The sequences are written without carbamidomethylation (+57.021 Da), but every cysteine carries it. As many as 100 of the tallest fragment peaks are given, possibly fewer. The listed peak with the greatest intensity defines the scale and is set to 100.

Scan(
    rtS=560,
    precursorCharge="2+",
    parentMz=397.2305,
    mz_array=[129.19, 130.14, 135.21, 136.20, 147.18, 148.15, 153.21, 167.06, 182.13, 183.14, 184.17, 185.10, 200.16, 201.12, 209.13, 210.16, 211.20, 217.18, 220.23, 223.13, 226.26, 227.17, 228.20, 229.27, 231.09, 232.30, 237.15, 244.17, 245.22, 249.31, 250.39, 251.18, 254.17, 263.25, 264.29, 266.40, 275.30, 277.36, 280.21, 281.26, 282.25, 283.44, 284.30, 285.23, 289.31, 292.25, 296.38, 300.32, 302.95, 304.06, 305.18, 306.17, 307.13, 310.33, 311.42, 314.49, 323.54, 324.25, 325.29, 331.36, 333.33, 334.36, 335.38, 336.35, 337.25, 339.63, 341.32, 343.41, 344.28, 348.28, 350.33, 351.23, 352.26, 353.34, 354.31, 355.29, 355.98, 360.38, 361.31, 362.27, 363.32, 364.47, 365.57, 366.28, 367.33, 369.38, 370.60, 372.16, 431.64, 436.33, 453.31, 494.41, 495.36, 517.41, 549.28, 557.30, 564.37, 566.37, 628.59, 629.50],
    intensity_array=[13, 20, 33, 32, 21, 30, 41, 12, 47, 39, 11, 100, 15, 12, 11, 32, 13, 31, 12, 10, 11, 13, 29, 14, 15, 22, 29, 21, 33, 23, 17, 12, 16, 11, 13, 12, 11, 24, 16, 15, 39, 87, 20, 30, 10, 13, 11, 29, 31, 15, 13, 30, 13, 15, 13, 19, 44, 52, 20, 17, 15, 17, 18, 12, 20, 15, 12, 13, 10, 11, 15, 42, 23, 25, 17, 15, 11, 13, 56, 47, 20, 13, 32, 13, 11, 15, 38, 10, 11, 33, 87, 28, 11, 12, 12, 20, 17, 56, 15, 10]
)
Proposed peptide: QVLGNK[Label:13C(6)]E
Probability correct: 0.95
Molecular formula: C27[13C]6H58N10O12; Precursor mass error: +3.5 ppm; Protein's organism: Saccharomyces cerevisiae; Precursor neutral mass: 792.446 Da
What each peak is: y1 (148.15), a2 (200.16), b2-H2O (210.16), b2 (228.20), y2 (282.25), b3 (341.32), y4 (453.31), y5 (566.37)

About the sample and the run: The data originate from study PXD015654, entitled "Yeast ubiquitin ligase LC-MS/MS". Species: Saccharomyces cerevisiae. Peptides were generated by digestion with trypsin. Acquisition details: instrument LTQ Orbitrap Velos, fragmentation CID. Expect fragment mass errors of up to 0.5 m/z.